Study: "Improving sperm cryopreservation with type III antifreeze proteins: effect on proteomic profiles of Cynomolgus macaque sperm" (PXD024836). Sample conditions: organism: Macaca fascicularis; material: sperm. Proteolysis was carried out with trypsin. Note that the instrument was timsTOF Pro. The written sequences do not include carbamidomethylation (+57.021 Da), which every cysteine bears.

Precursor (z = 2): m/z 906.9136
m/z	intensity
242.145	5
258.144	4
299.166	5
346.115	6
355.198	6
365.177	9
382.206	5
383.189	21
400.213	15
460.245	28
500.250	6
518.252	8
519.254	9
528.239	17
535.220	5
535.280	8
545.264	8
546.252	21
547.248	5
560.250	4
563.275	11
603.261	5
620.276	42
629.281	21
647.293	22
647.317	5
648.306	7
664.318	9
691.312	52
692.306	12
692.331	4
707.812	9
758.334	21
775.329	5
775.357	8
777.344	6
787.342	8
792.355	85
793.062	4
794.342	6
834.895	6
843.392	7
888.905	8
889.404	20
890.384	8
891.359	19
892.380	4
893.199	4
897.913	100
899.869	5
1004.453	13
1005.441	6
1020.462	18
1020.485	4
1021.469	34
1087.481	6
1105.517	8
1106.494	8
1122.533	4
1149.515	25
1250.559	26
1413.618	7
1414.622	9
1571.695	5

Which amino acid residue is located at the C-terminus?
Lysine, K.

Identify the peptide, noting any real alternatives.
  QLGTYTEDITACGQQK	near certain, 99%

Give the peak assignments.
b2: 242.145
y2-NH3: 258.144
b3: 299.166
CGQ internal: 346.115
b4-H2O: 382.206
b4-NH3: 383.189
b4: 400.213
y4: 460.245
a5: 535.280
b5-H2O: 545.264
b5-NH3: 546.252
b5: 563.275
y5-NH3: 603.261
y5: 620.276
b6-NH3: 647.293
b6: 664.318
y6: 691.312
y7-NH3: 775.329
b7-H2O: 775.357
y14-H2O 2+: 777.344
y7: 792.355
b8-H2O: 890.384
b8-NH3: 891.359
p-H2O 2+: 897.913
b9-NH3: 1004.453
y9: 1020.485
b9: 1021.469
b10: 1122.533
y10: 1149.515
y11: 1250.559
y12: 1413.618
y12 M+1: 1414.622
y14: 1571.695